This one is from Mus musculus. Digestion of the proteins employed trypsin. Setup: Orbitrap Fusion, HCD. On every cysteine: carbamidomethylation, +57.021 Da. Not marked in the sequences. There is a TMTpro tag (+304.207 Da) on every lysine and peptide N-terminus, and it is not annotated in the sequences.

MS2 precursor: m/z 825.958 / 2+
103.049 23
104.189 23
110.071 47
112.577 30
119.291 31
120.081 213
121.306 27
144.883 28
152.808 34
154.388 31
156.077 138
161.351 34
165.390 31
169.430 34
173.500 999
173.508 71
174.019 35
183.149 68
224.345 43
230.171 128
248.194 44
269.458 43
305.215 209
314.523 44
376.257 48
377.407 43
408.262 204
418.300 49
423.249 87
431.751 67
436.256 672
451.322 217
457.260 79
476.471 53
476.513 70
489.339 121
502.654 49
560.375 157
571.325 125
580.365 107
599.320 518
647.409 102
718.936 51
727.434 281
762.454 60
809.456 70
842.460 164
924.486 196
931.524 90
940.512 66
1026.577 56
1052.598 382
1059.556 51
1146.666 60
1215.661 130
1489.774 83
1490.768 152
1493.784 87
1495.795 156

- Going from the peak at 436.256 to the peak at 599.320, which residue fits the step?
  It works out to 163.064, which fits tyrosine (Y) (residue mass 163.063).

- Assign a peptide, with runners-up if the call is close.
  MYPIDFEK
Probability correct: 99%

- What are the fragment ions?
  120.08: imm. F | 305.22: whole tag | 408.26: a1 | 436.26: b1 | 451.32: y1 | 571.33: a2 | 580.37: y2 | 599.32: b2 | 727.43: y3 | 809.46: b4 | 842.46: y4 | 924.49: b5 | 1052.60: y6 | 1215.66: y7

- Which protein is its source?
  Ubiquitin-like modifier-activating enzyme 1 Y (Uba1y, P31254), residues 844 to 851; the same sequence is also encoded elsewhere (other genes: 1).

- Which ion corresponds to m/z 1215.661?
  The ion observed at m/z 1215.661 is y7. It represents the last 7 residues (YPIDFEK), charge 1+.